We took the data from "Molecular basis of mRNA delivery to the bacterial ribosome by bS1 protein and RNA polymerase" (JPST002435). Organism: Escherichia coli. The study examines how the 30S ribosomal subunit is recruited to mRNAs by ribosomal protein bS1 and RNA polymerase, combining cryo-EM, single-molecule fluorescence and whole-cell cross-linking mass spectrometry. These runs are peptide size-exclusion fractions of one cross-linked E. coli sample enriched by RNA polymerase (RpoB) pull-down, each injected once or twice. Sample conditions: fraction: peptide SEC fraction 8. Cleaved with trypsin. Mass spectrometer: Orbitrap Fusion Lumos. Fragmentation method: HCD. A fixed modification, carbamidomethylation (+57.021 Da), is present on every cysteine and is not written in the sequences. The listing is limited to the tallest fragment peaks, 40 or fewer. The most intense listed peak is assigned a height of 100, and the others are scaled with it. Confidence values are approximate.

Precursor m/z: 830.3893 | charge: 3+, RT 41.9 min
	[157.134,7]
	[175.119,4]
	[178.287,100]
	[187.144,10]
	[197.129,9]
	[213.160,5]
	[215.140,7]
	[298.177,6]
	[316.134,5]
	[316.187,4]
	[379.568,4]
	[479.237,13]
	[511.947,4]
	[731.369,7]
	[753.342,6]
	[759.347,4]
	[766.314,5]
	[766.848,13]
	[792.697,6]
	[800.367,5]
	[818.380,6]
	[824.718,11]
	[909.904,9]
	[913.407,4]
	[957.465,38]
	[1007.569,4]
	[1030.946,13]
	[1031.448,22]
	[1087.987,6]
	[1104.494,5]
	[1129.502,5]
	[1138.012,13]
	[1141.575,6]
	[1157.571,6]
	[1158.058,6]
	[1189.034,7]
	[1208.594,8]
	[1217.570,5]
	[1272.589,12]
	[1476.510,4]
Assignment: ITTLNENYHMPAM(+15.99)PEGAEEGIR
P(correct): 90%
Other contenders: n/a
Mods: oxidation on M13; Precursor error: +3.9 ppm; Bonds covered: 9 of 21; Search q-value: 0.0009; Protein: Pyruvate dehydrogenase E1 component (aceE, P0AFG9); Measured neutral mass: 2488.146 Da
Fragment assignments:
y1 175.119
a2 187.144
b2-H2O 197.129
b2 215.140
b3-H2O 298.177
internal PAM(+15.99) 316.134
b3 316.187
y9++ 479.237
y7 731.369
b13++ 766.848
y21+++ 792.697
precursor-NH3+++ 824.718
y9 957.465
y18++ 1030.946
y18++ M+1 1031.448
y10 1104.494
y20-NH3++ 1129.502
y20++ 1138.012
y12-CH4SO 1208.594
b10 1217.570
y12 1272.589